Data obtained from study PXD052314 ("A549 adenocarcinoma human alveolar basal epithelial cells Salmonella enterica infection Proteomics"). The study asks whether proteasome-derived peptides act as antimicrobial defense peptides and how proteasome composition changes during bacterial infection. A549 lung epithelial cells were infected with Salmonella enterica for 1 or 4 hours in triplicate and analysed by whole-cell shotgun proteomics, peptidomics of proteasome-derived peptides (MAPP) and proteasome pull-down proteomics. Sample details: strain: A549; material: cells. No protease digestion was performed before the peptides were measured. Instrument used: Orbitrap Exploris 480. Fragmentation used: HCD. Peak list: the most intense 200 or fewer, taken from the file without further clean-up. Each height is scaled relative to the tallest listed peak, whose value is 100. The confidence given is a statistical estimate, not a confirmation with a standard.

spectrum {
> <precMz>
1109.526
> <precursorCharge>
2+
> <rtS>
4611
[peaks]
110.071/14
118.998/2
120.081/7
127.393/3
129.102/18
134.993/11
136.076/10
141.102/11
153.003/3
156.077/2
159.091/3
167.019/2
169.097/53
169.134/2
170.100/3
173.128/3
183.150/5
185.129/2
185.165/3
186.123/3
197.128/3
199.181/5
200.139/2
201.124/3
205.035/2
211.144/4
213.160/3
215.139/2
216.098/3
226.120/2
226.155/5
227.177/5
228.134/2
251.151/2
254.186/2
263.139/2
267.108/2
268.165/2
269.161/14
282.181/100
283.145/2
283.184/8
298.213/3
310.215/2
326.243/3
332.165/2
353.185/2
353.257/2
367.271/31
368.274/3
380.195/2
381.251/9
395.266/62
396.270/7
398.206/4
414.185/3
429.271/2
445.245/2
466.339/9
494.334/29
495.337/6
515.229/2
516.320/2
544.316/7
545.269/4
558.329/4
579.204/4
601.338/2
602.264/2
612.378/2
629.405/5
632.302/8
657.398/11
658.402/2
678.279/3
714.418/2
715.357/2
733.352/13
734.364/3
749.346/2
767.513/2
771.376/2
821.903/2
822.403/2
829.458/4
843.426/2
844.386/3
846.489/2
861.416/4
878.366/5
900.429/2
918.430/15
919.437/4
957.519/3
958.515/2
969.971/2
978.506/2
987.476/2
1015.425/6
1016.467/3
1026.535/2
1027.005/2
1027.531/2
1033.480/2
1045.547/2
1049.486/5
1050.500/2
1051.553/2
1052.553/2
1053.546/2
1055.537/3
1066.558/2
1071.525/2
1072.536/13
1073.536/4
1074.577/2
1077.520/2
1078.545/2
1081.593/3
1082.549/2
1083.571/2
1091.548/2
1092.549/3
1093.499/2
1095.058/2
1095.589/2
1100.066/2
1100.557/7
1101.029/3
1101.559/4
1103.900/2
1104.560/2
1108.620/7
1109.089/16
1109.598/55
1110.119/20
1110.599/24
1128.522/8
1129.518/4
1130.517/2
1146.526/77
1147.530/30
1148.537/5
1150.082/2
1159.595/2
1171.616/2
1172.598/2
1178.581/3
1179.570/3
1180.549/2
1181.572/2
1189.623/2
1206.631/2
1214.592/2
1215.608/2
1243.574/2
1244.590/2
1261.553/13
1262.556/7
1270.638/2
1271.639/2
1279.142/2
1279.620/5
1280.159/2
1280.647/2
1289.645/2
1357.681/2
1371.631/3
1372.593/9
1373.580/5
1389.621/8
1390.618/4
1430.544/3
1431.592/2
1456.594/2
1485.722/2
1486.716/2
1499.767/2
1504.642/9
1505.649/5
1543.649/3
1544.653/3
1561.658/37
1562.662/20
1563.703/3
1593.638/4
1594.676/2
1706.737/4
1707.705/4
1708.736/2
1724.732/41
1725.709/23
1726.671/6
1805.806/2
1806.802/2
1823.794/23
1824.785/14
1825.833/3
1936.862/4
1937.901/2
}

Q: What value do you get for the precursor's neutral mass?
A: Taking the proton mass 1.00728 off the m/z and then multiplying by 2 gives 2217.037 Da.

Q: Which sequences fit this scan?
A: PALIVYGDQDPMGQTSFEHL 99%

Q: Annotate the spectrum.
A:
- b3, 282.181
- y10, 1146.526
- b4, 395.266
- b2, 169.097
- y15, 1724.732
- y14, 1561.658
- a4, 367.271
- y10 13C, 1147.530
- b5, 494.334
- y16, 1823.794
- y14 13C, 1562.662
- y8, 918.430
- y16 13C, 1824.785
- imm. H, 110.071
- y2, 269.161
- y11, 1261.553
- b10, 1072.536
- y6, 733.352
- b6, 657.398
- a2, 141.102
- imm. Y, 136.076
- y12-17, 1372.593
- a5, 466.339
- y13, 1504.642
- y5, 632.302
- b3 13C, 283.184
- y10-18, 1128.522
- y12, 1389.621
- b4 13C, 396.270
- imm. F, 120.081
- y11 13C, 1262.556
- b5 13C, 495.337
- y10 13C2, 1148.537
- a6, 629.405
- LI-28 internal, 199.181
- LI internal, 227.177
- y9, 1049.486
- y13 13C, 1505.649
- y10-18 13C, 1129.518
- y17, 1936.862
- y8 13C, 919.437
- b8, 829.458
- y7, 861.416
- y15-17, 1707.705
- y4, 545.269
- b10 13C, 1073.536
- y15-18, 1706.737
- y12 13C, 1390.618
- y3, 398.206
- a4 13C, 368.274
- LIV internal, 326.243
- y7-17, 844.386
- y14-18 13C, 1544.653
- y14-18, 1543.649
- parent-17(2+), 1101.029
- IV internal, 213.160
- ALI internal, 298.213
- b9, 957.519
- b2 13C, 170.100
- y18-18(2+), 1016.467
- PMGQ internal, 414.185
- IV-28 internal, 185.165
- y10-18 13C2, 1130.517
- PMGQTS internal, 602.264
- a3, 254.186
- b6 13C, 658.402
- y16-18 13C, 1806.802
- b9 13C, 958.515
- y16-18, 1805.806
- b7, 714.418
- b14 13C, 1486.716
- b14, 1485.722
- y2-18, 251.151
- AL internal, 185.129
- y3-18, 380.195
- VY internal, 263.139
- PMGQT internal, 515.229
- EH internal, 267.108
- y8-18, 900.429

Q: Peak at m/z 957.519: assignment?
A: The ion observed at m/z 957.519 is b9. It represents the first 9 residues (PALIVYGDQ), charge 1+.

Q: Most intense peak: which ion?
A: The m/z 282.181 peak is b3, meaning the first 3 residues (PAL), charge 1+.